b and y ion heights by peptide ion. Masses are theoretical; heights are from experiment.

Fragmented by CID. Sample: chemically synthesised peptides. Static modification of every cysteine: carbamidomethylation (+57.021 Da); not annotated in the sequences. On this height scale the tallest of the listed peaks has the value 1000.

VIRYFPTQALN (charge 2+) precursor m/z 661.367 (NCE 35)
(246.145,30) y2
(317.182,20) y3
(369.261,30) b3
(445.241,20) y4
(503.279,20) b8²⁺
(532.324,30) b4
(538.798,370) b9²⁺
(546.288,40) y5
(555.291,20) y9²⁺
(595.340,1000) b10²⁺
(611.833,10) y10²⁺
(643.341,310) y6
(679.393,310) b5
(776.445,20) b6
(790.409,20) y7
(877.493,40) b7
(953.473,30) y8
(1005.552,100) b8
(1076.589,150) b9
(1109.574,10) y9
(1189.673,70) b10

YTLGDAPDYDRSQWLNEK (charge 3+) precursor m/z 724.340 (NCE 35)
(265.118,70) b2
(550.251,30) b5
(621.288,20) b6
(669.826,60) y10²⁺
(689.362,10) y5
(775.865,270) y12²⁺
(811.384,220) y13²⁺
(868.897,140) y14²⁺
(897.408,620) y15²⁺
(953.950,1000) y16²⁺
(1004.474,80) y17²⁺

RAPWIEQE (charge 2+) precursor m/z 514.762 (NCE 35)
(148.060,40) y1
(228.146,110) b2
(276.119,260) y2
(312.684,30) b5²⁺
(325.198,20) b3
(377.206,320) b6²⁺
(405.162,320) y3
(441.235,500) b7²⁺
(624.362,1000) b5
(704.325,30) y5
(753.404,810) b6
(801.378,220) y6
(881.463,820) b7